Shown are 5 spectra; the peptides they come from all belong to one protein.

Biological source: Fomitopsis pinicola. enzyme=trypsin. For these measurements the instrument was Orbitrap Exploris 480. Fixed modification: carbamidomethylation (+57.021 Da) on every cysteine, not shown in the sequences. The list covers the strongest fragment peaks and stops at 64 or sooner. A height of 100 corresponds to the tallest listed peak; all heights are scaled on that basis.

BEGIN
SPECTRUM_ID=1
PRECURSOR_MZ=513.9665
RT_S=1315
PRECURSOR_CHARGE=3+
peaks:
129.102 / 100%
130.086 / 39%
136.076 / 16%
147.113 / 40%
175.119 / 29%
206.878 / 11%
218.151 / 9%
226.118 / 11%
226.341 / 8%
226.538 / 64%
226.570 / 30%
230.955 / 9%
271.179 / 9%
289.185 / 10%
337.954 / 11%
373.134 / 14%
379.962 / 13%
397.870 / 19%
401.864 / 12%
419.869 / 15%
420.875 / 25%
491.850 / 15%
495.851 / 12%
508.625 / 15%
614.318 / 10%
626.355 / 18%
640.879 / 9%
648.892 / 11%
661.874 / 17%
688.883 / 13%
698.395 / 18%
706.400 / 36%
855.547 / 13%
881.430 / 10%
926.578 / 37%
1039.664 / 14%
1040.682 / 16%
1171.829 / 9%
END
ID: KDEQLATIRPVAAK (99%)
Assigned peaks:
y1 147.113
y2 218.151
y3 289.185
y8 855.547
y9 926.578
y10 1039.664
y12++ 648.892
y13++ 706.400
b5 614.318
b11++ 626.355
b12++ 661.874
y1-H2O 129.102
y1-NH3 130.086
y3-H2O 271.179
b2-H2O 226.118
b13-NH3++ 688.883
int. DEQ 373.134

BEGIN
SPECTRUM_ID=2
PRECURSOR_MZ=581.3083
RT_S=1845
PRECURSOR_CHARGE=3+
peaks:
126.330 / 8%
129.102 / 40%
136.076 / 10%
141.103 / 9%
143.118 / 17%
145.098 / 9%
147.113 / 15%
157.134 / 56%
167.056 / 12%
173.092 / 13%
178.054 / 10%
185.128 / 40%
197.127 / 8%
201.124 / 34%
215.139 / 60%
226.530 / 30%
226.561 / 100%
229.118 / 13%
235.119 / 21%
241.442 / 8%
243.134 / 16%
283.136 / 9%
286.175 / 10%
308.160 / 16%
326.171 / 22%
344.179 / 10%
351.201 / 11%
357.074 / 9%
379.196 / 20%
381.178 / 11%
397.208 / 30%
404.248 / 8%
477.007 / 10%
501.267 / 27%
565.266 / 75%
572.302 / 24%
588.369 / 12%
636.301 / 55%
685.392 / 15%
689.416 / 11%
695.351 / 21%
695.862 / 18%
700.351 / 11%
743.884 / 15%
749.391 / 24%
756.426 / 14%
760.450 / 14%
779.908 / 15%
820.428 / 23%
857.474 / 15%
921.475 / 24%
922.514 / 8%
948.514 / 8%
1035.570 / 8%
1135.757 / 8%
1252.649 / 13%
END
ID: ALAPHYEEAATALKEK (99%)
Assigned peaks:
y1 147.113
y3 404.248
y5 588.369
y6 689.416
y7 760.450
y11 1252.649
y12++ 695.351
y13++ 743.884
b2 185.128
y1-H2O 129.102
y5-NH3++ 286.175
a2 157.134
immonium Y 136.076

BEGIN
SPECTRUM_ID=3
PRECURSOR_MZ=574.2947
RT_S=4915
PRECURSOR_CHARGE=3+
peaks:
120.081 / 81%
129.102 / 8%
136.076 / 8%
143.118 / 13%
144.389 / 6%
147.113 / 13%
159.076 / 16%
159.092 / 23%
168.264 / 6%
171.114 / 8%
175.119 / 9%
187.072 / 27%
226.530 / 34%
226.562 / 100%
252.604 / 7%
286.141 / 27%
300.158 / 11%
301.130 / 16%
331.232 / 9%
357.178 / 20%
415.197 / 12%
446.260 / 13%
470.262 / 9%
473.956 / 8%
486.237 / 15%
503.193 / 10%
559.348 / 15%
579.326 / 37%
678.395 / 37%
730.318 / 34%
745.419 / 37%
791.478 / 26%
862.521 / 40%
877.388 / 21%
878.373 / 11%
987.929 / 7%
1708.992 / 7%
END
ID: YHSDINFVWIDAIK (99%)
Assigned peaks:
y1 147.113
y3 331.232
y4 446.260
y5 559.348
y6 745.419
b2 301.130
b4 503.193
b6 730.318
b7 877.388
y1-H2O 129.102
int. IDA 300.158
int. WID 415.197
int. WIDA 486.237
immonium F 120.081
immonium Y 136.076
immonium W 159.092

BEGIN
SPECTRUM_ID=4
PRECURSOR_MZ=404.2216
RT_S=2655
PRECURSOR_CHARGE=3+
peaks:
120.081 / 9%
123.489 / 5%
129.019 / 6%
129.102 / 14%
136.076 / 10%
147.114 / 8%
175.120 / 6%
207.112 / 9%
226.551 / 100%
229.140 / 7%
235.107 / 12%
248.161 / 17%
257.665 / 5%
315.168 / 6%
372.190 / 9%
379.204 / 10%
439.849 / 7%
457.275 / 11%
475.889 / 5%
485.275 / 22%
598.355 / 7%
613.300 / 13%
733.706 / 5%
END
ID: KADGIIAYMTK (99%)
Assigned peaks:
y1 147.114
y2 248.161
y3 379.204
y5 613.300
b3 315.168
b4 372.190
b5 485.275
b6 598.355
y1-H2O 129.102
immonium Y 136.076

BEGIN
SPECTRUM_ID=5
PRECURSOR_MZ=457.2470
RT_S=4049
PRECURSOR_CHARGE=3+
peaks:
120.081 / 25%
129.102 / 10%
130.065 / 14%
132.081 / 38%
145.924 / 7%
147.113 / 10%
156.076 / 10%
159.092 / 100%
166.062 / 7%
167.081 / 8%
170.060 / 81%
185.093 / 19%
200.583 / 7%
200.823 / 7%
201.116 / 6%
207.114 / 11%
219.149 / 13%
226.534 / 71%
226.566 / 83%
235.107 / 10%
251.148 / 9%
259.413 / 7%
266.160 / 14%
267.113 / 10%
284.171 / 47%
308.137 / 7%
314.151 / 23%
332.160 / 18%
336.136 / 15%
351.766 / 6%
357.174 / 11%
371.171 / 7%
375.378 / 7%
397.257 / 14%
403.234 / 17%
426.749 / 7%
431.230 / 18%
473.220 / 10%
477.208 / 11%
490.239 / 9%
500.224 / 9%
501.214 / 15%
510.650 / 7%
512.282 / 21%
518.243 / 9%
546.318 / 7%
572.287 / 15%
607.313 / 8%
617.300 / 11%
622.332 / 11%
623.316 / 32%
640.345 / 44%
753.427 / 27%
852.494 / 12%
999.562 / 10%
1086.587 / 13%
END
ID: WPSFVIQDIHK (99%)
Assigned peaks:
y1 147.113
y2 284.171
y3 397.257
y4 512.282
y5 640.345
y6 753.427
y7 852.494
y7++ 426.749
y8 999.562
y9 1086.587
b3 371.171
b4 518.243
b5 617.300
y1-H2O 129.102
y2-H2O 266.160
y5-H2O 622.332
y5-NH3 623.316
b4-H2O 500.224
int. PSF-H2O 314.151
int. PSF 332.160
int. IQD 357.174
int. PSFV 431.230
immonium F 120.081
immonium W 159.092

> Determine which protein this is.
protein disulfide-isomerase (FOMPIDRAFT_1022334, S8EKF3, Fomitopsis schrenkii).

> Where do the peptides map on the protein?
ALAPHYEEAATALKEK (57-72), KADGIIAYMTK (115-125), KDEQLATIRPVAAK (264-277), YHSDINFVWIDAIK (278-291), WPSFVIQDIHK (306-316).

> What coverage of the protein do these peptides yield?
They cover 13% of the protein, 66 of its 500 residues.